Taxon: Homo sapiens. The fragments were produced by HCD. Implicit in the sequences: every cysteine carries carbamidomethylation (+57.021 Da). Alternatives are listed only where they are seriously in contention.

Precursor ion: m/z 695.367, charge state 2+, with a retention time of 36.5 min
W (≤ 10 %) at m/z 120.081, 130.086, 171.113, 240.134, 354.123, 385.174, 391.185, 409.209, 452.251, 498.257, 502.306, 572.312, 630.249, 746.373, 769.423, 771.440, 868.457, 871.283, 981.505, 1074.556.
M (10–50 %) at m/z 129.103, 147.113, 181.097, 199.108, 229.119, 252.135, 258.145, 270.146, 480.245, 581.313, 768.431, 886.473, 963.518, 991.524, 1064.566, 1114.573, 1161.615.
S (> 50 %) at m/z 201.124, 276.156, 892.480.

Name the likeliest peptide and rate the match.
DLPTAPLYKDEK (confidence 99%)

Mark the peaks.
892.48  y7
201.12  a2
276.16  y2
581.31  y10^2
1161.62  y10
258.15  y2-18
252.14  internal PTA-18
963.52  y8
480.25  b5-18
181.10  internal PT-18
1114.57  b10
229.12  b2
129.10  y1-18
1064.57  y9
199.11  internal PT
270.15  internal PTA
147.11  y1
171.11  internal PT-28
130.09  y1-17
391.19  y3
498.26  b5
409.21  b4-18
746.37  internal PLYKDE
502.31  internal PLYK
572.31  y10-18^2

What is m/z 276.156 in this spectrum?
m/z 276.156: y2, the last 2 residues (EK), charge 1+.